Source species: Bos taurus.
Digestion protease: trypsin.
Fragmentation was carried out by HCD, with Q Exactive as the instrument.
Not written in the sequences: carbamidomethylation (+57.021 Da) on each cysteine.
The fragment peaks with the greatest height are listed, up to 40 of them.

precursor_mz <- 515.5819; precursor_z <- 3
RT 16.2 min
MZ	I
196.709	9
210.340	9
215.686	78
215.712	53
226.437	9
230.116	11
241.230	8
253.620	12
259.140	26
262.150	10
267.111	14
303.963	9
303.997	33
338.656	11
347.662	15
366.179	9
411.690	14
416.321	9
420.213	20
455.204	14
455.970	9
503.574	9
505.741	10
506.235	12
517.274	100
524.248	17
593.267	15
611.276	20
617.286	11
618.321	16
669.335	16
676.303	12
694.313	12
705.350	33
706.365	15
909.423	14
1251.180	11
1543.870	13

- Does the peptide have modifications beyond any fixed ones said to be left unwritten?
  Modifications to report: none.

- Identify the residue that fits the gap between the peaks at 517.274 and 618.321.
  A residue mass of 101.048, that of threonine (T), matches the observed gap of 101.047.

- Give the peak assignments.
    517.274 y5+
  705.350 y7+
  259.140 y5++
  611.276 b6+
  420.213 y4+
  524.248 b5+
  618.321 y6+
  347.662 b7-H2O++
  593.267 b6-H2O+
  455.204 b9-H2O++
  909.423 b9-H2O+
  411.690 b8-H2O++
  267.111 b2+
  694.313 b7-H2O+
  506.235 b5-H2O+
  253.620 b5-H2O++
  230.116 TQ internal
  262.150 y2+
  366.179 b3+

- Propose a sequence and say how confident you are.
  * HEVSASTQSTPASSR (99%)

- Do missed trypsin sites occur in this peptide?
  None were missed.

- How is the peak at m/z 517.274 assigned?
  m/z 517.274 is labelled y5+, which refers to the last 5 residues (PASSR), charge 1+.

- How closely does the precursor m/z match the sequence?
  Calculated m/z: 515.5815; error: +0.8 ppm.